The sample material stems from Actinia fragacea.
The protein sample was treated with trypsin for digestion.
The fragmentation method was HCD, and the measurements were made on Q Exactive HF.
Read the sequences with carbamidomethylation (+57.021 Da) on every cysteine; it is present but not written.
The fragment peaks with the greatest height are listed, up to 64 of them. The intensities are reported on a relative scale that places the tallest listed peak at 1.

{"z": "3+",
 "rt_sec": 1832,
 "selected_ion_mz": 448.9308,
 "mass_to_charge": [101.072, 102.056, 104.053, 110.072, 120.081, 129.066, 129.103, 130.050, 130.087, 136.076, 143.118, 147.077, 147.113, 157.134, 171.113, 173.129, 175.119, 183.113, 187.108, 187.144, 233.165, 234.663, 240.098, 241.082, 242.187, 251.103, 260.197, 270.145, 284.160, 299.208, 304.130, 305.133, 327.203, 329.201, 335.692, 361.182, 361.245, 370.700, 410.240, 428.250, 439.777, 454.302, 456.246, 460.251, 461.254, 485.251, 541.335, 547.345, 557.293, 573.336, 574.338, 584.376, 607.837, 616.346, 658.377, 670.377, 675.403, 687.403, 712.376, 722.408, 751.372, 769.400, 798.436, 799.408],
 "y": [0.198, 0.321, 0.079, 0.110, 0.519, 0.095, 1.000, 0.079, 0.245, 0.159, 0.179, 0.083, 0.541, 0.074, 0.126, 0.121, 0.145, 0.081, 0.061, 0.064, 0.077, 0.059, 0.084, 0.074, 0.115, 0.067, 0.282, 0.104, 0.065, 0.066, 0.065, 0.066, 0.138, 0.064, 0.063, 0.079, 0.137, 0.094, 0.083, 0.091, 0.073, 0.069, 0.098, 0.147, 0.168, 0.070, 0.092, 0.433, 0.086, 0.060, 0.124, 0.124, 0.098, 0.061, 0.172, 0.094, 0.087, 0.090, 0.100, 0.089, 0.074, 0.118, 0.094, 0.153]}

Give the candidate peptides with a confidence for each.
{"IKGLEEQVSTLK": "98%"}

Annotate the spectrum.
101.072 is imm(Q), 102.056 is imm(E), 129.103 is y(1)-H2O, 130.087 is y(1)-NH3, 147.113 is y(1), 242.187 is b(2), 260.197 is y(2), 299.208 is b(3), 329.201 is y(6)-H2O^2+, 335.692 is b(6)^2+, 361.245 is y(3), 428.250 is int KGLE, 541.335 is b(5), 547.345 is y(5), 607.837 is y(11)-NH3^2+, 616.346 is y(11)^2+, 658.377 is y(6)-NH3, 670.377 is b(6), 675.403 is y(6), 798.436 is b(7)

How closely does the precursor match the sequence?
Theoretical m/z = 448.9293, thus error = +3.4 ppm.

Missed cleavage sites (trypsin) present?
Cleavage did not occur after K2; the total is 1.

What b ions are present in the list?
b2, b3, b5, b6 and b7.